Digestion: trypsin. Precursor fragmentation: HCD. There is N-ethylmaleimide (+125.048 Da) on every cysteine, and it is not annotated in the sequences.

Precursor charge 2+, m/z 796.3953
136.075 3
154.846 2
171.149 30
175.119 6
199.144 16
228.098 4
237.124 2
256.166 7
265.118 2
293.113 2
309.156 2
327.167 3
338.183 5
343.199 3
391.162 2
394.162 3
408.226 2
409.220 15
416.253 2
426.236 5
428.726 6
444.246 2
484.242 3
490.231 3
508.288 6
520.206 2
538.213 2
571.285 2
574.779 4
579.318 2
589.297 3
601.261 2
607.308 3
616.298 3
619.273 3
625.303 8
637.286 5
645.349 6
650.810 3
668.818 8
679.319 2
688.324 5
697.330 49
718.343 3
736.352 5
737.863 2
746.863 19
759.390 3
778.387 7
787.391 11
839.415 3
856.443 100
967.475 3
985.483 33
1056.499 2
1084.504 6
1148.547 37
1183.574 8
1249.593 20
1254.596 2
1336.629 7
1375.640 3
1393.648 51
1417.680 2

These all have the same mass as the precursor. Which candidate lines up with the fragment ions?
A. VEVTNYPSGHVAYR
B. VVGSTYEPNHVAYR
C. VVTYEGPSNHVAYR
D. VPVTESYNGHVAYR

Answer: B

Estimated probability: 0.99
Fragment annotation: 136.075 -> Y immonium | 171.149 -> a2 | 175.119 -> y1 | 199.144 -> b2 | 237.124 -> internal TY-CO | 256.166 -> b3 | 265.118 -> internal TY | 293.113 -> internal YE | 338.183 -> y2 | 343.199 -> b4 | 394.162 -> internal TYE | 409.220 -> y3 | 416.253 -> a5 | 426.236 -> b5-H2O | 428.726 -> y7^2+ | 444.246 -> b5 | 484.242 -> y8-H2O^2+ | 508.288 -> y4 | 574.779 -> y9^2+ | 579.318 -> a6 | 589.297 -> b6-H2O | 607.308 -> b6 | 616.298 -> y10-H2O^2+ | 625.303 -> y10^2+ | 645.349 -> y5 | 668.818 -> y11^2+ | 688.324 -> y12-H2O^2+ | 697.330 -> y12^2+ | 718.343 -> b7-H2O | 736.352 -> b7 | 737.863 -> y13-H2O^2+ | 746.863 -> y13^2+ | 759.390 -> y6 | 787.391 -> precursor-H2O^2+ | 839.415 -> y7-NH3 | 856.443 -> y7 | 967.475 -> y8-H2O | 985.483 -> y8 | 1084.504 -> b10 | 1148.547 -> y9 | 1183.574 -> b11 | 1249.593 -> y10 | 1336.629 -> y11 | 1375.640 -> y12-H2O | 1393.648 -> y12 | 1417.680 -> b13